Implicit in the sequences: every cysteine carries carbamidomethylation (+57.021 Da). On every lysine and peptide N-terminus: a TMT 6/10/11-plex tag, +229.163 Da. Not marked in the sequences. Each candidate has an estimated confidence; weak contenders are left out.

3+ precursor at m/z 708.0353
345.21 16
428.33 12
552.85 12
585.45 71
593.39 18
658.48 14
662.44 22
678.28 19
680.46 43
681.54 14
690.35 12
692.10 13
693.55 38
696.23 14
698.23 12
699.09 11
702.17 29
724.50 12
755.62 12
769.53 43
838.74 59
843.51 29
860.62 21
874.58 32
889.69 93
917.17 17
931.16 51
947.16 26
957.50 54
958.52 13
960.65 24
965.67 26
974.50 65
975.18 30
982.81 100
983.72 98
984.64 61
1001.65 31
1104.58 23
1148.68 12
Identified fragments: {"y5": 585.45, "y14^2": 889.69, "b1 +D": 345.21, "b3 +TF": 593.39, "b4 +S": 680.46, "b5 +Y": 843.51, "b6 +N": 957.50, "b7 +F": 1104.58, "b7^2": 552.85, "b10^2 +YNR": 769.53, "b12^2 +PI": 874.58, "b13^2 +L": 931.16, "b14^2 +S": 974.50, "y6-NH3": 724.50, "y9-NH3": 1148.68, "b4-H2O": 662.44, "b14-H2O^2": 965.67, "y7^2 or b2-H2O": 428.33, "prec-H2O^3": 702.17, "b4 M+1": 681.54, "b6 M+1": 958.52}
Interpretation: DTFSYNFYNRPILSR (prob. 99%)
Modifications: only the fixed ones
Molecular formula: C95[13C]4H145N24[15N]O27
Calculated mass: 2121.0846 Da
Explained intensity: 53%
Bond coverage: 10 of 14
Order taken from the database: T2-F3, Y8-R10, P11-I12

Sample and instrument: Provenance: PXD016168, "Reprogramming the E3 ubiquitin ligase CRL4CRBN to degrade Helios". Sample origin: Homo sapiens. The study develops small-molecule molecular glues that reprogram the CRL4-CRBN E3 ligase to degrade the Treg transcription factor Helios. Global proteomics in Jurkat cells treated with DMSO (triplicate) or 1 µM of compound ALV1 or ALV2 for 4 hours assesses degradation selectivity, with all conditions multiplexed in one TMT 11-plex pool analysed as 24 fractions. Sample details: run type: fraction series; strain: Jurkat; material: cells; health: T-cell acute lymphoblastic leukemia cell line; time: 4 hours; tmt channels: vehicle (DMSO) x3, ALV1 1 µM, ALV2 1 µM; fraction: 24. Peptides were generated by digestion with trypsin. Note that the data were acquired on Orbitrap Fusion Lumos with CID fragmentation. The fragment scans are low resolution (about ±0.5 m/z).